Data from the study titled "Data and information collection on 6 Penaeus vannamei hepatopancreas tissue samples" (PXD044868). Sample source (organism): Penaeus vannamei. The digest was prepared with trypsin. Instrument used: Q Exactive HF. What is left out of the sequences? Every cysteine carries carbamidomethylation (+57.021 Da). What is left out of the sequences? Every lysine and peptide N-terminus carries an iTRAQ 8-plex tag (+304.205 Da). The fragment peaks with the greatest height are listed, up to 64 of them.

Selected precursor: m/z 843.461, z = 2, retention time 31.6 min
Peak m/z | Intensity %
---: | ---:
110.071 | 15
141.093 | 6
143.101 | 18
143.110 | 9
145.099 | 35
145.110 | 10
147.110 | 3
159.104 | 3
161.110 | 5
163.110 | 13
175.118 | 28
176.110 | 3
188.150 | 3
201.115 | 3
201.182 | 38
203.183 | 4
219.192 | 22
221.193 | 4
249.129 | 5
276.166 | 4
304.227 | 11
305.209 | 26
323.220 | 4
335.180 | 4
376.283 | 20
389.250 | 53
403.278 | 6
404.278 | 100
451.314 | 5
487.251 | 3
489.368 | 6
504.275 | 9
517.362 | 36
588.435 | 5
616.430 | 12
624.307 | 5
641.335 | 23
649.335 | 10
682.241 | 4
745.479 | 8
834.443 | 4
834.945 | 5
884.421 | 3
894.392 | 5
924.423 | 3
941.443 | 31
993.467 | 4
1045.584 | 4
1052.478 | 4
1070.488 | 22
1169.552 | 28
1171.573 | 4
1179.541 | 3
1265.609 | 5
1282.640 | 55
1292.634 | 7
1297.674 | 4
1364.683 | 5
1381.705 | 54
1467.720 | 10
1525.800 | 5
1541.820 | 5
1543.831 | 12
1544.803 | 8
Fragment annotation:
y1	175.118
y2	276.166
y3	389.250
y4	504.275
y5	641.335
y7	884.421
y8	941.443
y9	1070.488
y10	1169.552
y11	1282.640
b1	404.278
b2	517.362
b3	616.430
b4	745.479
b7	1045.584
b9	1297.674
b9^2	649.335
y4-NH3	487.251
y5-NH3	624.307
y8-NH3	924.423
y9-H2O	1052.478
y11-NH3	1265.609
a1	376.283
a2	489.368
a3	588.435
parent-H2O^2	834.443
parent-NH3^2	834.945
imm. H	110.071
tag ion	305.209
Likeliest peptide: VLVEGNEHDLTR - 99%
PTMs: only the fixed ones
Matched intensity: 61%
Bonds covered: 10 of 11
Protein match: Dystroglycan 1 (C7M84_010936, A0A3R7M210)
Position in protein: 554-565
Species: Penaeus vannamei